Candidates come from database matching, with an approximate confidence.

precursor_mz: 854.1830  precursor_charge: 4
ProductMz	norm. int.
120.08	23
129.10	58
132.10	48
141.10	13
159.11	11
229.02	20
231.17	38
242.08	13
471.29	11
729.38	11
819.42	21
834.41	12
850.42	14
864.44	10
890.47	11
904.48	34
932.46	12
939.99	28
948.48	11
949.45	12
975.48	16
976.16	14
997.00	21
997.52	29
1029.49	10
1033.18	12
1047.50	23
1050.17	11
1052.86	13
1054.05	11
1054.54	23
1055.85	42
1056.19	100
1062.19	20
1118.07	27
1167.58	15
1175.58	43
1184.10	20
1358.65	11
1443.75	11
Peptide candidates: {"KQTIGNSC[Carbamidomethyl]GTIGLIH[Carbamidomethyl]AVANNQDKLGFEDGSVL": "40%"}
Measured neutral mass: 3412.703 Da
Identified fragments: y1 = 132.10, b22²⁺ = 1175.58, y2 = 231.17, b17²⁺ = 904.48, b18²⁺ = 939.99, b21²⁺ = 1118.07, b10 = 1047.50, b2-H2O²⁺ = 120.08, b19²⁺ = 997.00, b15²⁺ = 819.42, y22²⁺ = 1184.10, b27³⁺ = 975.48, b20²⁺ = 1054.05, b4 = 471.29, b14 = 1443.75, b7 = 729.38, b24³⁺ = 864.44, b10-H2O = 1029.49

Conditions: Organism(s): Homo sapiens. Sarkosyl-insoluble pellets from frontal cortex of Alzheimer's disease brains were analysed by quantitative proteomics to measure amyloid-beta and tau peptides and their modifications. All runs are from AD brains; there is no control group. Sample conditions: material: frontal cortex; clinical group: Alzheimer's disease. Digestion of the proteins employed Lys-N. How were the spectra acquired? On Orbitrap Eclipse, using HCD.